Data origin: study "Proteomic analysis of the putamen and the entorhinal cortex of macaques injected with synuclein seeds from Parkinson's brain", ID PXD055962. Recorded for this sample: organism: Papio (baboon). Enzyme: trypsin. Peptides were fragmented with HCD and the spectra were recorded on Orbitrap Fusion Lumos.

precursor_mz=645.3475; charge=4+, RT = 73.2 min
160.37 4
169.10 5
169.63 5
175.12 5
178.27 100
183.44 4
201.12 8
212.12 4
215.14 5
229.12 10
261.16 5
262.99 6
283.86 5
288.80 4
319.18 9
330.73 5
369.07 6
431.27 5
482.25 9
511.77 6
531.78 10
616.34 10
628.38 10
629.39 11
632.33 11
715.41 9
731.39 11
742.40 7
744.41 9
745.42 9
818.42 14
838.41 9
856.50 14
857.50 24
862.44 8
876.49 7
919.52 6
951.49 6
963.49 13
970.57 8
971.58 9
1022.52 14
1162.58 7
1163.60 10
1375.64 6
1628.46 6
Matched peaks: y5 = 632.33; y6 +V = 731.39; y7 +S = 818.42; y11 = 1162.58; b8 = 838.41; b9 +I = 951.49; b10 +A = 1022.52; b10²⁺ = 511.77
Peptide call: AVDHINSTIAPALISSGLSVVEQEK
Conf.: 90%
Lower-ranked matches: none found
Modified residues: none
Calculated mass: 2577.3650 Da
Share of listed intensity explained: 17%
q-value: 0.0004
Measured neutral mass: 2577.361 Da
Order taken from the database: A1-T8, P11-I14, S15-L18, V21-K25